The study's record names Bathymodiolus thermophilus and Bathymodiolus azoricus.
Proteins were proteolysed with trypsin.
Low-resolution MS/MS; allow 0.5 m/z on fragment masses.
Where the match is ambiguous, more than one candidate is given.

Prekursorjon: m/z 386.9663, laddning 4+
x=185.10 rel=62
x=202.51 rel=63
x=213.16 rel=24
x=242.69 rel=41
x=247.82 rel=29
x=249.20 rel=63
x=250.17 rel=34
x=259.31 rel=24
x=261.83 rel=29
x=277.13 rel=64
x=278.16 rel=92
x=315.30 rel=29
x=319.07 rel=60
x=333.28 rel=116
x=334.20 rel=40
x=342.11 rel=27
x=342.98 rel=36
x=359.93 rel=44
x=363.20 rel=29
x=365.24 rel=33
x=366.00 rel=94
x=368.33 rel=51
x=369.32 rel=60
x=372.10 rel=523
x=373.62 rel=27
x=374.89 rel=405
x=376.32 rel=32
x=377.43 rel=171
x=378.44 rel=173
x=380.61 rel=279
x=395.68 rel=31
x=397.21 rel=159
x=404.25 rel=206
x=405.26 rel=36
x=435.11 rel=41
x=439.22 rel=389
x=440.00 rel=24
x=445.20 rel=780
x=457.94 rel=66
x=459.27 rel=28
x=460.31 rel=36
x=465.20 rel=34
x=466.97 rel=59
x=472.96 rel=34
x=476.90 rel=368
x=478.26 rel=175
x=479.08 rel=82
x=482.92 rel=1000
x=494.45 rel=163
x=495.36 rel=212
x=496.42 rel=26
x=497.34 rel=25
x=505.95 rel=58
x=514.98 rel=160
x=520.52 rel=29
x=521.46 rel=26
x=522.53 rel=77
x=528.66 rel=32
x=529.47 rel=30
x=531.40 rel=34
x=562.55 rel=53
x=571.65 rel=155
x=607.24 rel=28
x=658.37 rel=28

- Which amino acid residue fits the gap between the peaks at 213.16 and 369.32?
  Observed 156.16, residue mass 156.10, matched to arginine (R).

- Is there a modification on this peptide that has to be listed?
  No modification to report.

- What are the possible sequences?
  VIRDEEKGTIAWK
Estimated confidence: 0.99

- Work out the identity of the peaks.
  - b2, 213.16
- y2, 333.28
- b3, 369.32
- b6²⁺, 372.10
- y3, 404.25
- y3 isotope, 405.26
- y11³⁺, 445.20
- y12³⁺, 482.92
- b9²⁺, 514.98
- b10²⁺, 571.65